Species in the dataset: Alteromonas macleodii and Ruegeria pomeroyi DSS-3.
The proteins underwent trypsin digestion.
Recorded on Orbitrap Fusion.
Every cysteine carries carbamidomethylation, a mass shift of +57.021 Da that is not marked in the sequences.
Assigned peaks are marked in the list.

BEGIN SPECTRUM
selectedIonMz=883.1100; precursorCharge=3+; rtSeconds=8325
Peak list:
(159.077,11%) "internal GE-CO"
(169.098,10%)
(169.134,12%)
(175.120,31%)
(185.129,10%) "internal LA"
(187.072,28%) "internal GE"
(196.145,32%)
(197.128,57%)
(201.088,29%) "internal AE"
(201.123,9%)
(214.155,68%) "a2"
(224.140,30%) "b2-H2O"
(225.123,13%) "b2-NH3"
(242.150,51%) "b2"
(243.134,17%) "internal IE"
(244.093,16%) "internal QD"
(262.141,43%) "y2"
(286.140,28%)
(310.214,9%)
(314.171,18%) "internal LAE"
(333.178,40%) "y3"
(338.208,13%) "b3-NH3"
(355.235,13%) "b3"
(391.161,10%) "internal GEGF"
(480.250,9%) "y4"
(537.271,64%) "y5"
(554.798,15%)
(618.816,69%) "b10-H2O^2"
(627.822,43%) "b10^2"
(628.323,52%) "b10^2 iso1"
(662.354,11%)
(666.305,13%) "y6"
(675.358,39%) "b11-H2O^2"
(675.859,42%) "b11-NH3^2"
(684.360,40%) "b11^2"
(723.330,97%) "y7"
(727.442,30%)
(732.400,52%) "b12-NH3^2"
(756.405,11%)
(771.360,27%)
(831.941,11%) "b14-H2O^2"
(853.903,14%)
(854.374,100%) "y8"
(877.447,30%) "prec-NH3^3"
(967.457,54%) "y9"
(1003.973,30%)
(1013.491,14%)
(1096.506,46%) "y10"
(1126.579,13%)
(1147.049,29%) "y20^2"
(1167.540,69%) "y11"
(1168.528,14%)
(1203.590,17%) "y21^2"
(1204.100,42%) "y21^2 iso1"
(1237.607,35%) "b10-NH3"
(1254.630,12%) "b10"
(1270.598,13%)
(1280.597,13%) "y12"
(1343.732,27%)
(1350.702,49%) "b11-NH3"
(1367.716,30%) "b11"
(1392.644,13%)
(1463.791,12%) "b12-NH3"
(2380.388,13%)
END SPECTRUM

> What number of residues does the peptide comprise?
Residue count: 23.

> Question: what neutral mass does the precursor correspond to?
From (m/z − 1.00728) × 3 we get 2646.308 Da.

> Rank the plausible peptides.
QLIEEIRQDELLAELMGEGFADK
Confidence: near certain

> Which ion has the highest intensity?
You are looking at y8 at m/z 854.374, which corresponds to the last 8 residues (MGEGFADK), charge 1+.